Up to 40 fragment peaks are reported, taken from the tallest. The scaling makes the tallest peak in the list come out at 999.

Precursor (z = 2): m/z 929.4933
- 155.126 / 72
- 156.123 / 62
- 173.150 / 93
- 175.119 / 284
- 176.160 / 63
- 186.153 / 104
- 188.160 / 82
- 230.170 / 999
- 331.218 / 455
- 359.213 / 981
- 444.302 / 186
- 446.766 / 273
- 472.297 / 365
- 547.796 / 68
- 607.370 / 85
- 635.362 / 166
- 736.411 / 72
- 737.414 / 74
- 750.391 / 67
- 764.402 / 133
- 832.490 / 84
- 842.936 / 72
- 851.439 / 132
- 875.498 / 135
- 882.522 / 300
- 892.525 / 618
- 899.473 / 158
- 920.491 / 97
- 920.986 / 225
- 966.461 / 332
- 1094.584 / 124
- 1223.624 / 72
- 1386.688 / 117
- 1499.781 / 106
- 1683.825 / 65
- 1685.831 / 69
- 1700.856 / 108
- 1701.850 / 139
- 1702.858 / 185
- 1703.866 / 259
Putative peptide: (tmt)-EIYESDK(tmt)C(cam)SIR, 0.99
Formula: C74[13C]8H134N18[15N]2O26S
Error: +0.7 ppm
Matched intensity: 75%
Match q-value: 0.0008
Source protein: Titin (Ttn, A2ASS6)
Organism: Mus musculus
Peak labels: 175.12 -> y1, 230.17 -> tag ion, 331.22 -> a1, 359.21 -> b1, 444.30 -> a2, 446.77 -> y5^2, 472.30 -> b2, 547.80 -> y7^2, 607.37 -> a3, 635.36 -> b3, 736.41 -> a4, 750.39 -> y10^2, 764.40 -> b4, 851.44 -> b5, 875.50 -> y5-17, 892.53 -> y5, 920.49 -> precursor-18^2, 920.99 -> precursor-17^2, 966.46 -> b6, 1094.58 -> y7, 1223.62 -> y8, 1386.69 -> y9, 1499.78 -> y10

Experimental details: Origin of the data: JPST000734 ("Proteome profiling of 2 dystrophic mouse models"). Organism(s): Mus musculus. Recorded for this sample: strain: C57BL/6 background; material: tibialis anterior muscle; health: mixed: healthy and Duchenne muscular dystrophy models; time: 16 weeks of age; multiplexed genotypes: wild type, mdx, mdx52 (3 mice each); fraction: IEF fraction 59. Proteins were proteolysed with trypsin. Instrument: Q Exactive (fragmentation by HCD).